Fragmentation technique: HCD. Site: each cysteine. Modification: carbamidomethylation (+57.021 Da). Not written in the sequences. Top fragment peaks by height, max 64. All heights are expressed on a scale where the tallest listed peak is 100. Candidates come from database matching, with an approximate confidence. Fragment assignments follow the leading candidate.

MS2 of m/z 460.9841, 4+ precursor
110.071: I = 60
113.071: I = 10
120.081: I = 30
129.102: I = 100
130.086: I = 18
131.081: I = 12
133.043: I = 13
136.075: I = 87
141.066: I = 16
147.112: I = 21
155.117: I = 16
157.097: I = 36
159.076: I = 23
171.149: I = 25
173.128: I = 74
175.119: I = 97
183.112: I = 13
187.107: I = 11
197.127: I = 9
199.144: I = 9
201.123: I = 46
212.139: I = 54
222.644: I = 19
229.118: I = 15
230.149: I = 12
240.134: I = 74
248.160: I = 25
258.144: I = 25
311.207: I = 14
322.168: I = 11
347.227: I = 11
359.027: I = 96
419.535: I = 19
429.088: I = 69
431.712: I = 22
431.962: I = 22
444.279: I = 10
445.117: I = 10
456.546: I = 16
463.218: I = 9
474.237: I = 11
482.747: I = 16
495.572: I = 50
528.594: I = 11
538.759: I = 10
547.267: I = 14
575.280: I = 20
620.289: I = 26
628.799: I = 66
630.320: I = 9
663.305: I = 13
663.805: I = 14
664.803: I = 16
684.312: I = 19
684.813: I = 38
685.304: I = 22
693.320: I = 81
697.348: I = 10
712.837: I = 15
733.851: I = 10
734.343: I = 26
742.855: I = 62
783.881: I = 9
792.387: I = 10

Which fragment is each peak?
129.10 [a2]; 131.08 [int GT-CO]; 133.04 [imm(C(cam))]; 136.08 [imm(Y)]; 141.07 [int GT-H2O]; 157.10 [b2]; 159.08 [int GT]; 171.15 [int VV-CO]; 173.13 [int TV-CO]; 175.12 [y1]; 183.11 [int TV-H2O]; 199.14 [int VV]; 201.12 [int TV]; 229.12 [int VE]; 230.15 [a3]; 240.13 [b3-H2O]; 258.14 [b3]; 322.17 [y7³⁺]; 419.54 [y9³⁺]; 474.24 [y7-NH3²⁺]; 482.75 [y7²⁺]; 495.57 [y11³⁺]; 528.59 [y12³⁺]; 538.76 [y8-NH3²⁺]; 547.27 [y8²⁺]; 620.29 [y9-NH3²⁺]; 628.80 [y9²⁺]; 684.31 [y10-H2O²⁺]; 684.81 [y10-NH3²⁺]; 693.32 [y10²⁺]; 733.85 [y11-H2O²⁺]; 734.34 [y11-NH3²⁺]; 742.86 [y11²⁺]; 783.88 [y12-NH3²⁺]; 792.39 [y12²⁺]

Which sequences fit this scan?
- VGTVVEYECRPGYRR | 0.99

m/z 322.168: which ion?
The ion observed at m/z 322.168 is y7³⁺. It represents the last 7 residues (CRPGYRR), charge 3+.

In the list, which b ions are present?
b2 and b3.

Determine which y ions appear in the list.
y1, y7, y8, y9, y10, y11 and y12.